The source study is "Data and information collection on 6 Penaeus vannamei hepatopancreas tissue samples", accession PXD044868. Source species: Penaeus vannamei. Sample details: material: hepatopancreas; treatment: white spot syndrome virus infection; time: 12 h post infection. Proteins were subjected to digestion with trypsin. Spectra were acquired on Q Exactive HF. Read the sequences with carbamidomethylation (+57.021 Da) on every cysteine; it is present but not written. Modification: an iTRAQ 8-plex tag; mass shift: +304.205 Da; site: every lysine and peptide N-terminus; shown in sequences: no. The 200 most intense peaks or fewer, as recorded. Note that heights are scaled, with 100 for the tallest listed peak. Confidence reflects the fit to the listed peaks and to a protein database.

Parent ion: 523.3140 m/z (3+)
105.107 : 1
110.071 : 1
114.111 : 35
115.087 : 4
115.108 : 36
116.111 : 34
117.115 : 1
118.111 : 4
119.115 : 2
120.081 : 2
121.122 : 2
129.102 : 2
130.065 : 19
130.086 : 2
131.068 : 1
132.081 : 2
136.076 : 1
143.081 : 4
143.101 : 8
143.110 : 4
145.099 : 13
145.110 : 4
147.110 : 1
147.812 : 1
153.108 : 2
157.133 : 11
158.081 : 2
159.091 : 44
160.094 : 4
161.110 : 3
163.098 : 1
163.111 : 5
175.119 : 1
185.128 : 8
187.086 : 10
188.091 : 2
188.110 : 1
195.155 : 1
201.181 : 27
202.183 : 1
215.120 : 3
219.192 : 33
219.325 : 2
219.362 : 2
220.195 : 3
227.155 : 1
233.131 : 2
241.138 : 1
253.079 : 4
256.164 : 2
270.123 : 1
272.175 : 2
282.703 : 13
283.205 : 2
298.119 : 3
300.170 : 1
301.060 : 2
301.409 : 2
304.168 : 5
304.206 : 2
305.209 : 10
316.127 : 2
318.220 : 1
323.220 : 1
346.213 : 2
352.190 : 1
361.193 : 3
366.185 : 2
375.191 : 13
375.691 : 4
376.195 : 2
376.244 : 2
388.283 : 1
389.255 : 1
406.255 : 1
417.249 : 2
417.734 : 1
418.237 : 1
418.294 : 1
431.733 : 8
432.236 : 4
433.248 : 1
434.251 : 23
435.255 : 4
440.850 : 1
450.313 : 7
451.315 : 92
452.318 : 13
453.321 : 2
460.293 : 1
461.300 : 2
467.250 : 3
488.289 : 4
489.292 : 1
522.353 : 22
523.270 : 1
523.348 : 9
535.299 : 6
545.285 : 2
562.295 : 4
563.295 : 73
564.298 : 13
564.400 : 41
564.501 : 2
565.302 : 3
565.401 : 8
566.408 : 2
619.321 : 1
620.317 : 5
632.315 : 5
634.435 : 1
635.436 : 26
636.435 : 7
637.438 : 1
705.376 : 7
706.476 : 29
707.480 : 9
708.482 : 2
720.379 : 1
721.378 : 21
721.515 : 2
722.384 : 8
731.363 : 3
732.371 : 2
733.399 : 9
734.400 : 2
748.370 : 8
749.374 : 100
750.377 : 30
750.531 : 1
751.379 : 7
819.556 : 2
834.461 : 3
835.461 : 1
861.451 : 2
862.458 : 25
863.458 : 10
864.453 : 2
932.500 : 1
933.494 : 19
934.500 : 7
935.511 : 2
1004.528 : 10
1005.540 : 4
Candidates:
- EEWIAALK - very high, 99%
Chemical formula: C59[13C]14H118N16[15N]2O19
Precursor error: -1.9 ppm
Bond coverage: 7 of 7
Neutral mass: 1566.920 Da
Termini: one end was not made by the enzyme
What each peak is:
tag reporter 114.111
int. AA-CO 115.087
tag reporter 115.108
tag reporter 116.111
tag reporter 117.115
tag reporter 118.111
tag reporter 119.115
tag reporter 121.122
int. AA 143.081
int. IA-CO 157.133
immonium W 159.091
immonium W iso1 160.094
int. IA 185.128
int. IAA 256.164
int. WI-CO 272.175
y2 2+ 282.703
y2 2+ iso1 283.205
int. EW-H2O 298.119
int. WI 300.170
intact tag 305.209
int. EW 316.127
y3 2+ 318.220
a1 406.255
b1 434.251
b1 iso1 435.255
y1 451.315
y1 iso1 452.318
y1 iso2 453.321
a2 535.299
b2-H2O 545.285
b2 563.295
b2 iso1 564.298
y2 564.400
b2 iso2 565.302
y2 iso1 565.401
y2 iso2 566.408
y3 635.436
y3 iso1 636.435
y3 iso2 637.438
y4 706.476
y4 iso1 707.480
y4 iso2 708.482
a3 721.378
a3 iso1 722.384
b3-H2O 731.363
b3-H2O iso1 732.371
b3 749.374
b3 iso1 750.377
b3 iso2 751.379
y5 819.556
a4 834.461
a4 iso1 835.461
b4 862.458
b4 iso1 863.458
b5 933.494
b5 iso1 934.500
b5 iso2 935.511
b6 1004.528
b6 iso1 1005.540